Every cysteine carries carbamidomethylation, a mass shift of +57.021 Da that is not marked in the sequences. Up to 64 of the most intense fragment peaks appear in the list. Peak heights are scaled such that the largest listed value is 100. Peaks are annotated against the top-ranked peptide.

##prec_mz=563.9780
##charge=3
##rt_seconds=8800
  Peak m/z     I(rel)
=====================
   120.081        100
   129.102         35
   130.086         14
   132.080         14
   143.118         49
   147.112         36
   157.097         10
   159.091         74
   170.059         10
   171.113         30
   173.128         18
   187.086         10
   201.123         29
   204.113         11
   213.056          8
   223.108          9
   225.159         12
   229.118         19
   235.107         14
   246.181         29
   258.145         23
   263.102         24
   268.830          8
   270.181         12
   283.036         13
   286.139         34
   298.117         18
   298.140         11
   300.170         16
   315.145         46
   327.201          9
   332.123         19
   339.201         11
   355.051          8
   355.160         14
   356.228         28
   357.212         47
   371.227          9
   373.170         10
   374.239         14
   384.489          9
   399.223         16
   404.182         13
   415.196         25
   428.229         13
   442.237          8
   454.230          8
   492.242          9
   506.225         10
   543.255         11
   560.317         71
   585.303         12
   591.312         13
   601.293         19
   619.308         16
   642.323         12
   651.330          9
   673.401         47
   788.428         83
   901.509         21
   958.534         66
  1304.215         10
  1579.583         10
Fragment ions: 147.112 = y1, 246.181 = y2, 374.239 = y3, 560.317 = y4, 673.401 = y5, 788.428 = y6, 901.509 = y7, 958.534 = y8, 263.102 = b2, 619.308 = b6, 129.102 = y1-H2O, 130.086 = y1-NH3, 356.228 = y3-H2O, 357.212 = y3-NH3, 332.123 = b3-H2O, 601.293 = b6-H2O, 235.107 = a2, 591.312 = a6, 143.118 = internal-IG-CO, 157.097 = internal-GV, 171.113 = internal-IG, 173.128 = internal-SI-CO, 201.123 = internal-SI, 229.118 = internal-LD, 258.145 = internal-SIG, 270.181 = internal-IGV, 286.139 = internal-GLD, 300.170 = internal-LW, 315.145 = internal-WQ, 327.201 = internal-GVLG, 373.170 = internal-DSIG, 399.223 = internal-LGLD, 415.196 = internal-DLW, 428.229 = internal-LWQ, 543.255 = internal-DLWQ, 120.081 = Imm-F, 159.091 = Imm-W
Peptide call: FDSIGVLGLDLWQVK
P(correct): 99%
Formula: C80H124N18O22
Share of listed intensity explained: 81%
Backbone bonds with an ion: 10 of 14
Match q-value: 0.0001
Measured neutral mass: 1688.912 Da
Residues whose order the peaks leave open: F1-D2, S3-V6

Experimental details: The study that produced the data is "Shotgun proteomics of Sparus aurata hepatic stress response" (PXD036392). organism=Sparus aurata. Conditions of this sample: material: liver; trial: overcrowding; time: 54 days. The enzyme used for digestion was trypsin. Data acquired on Q Exactive.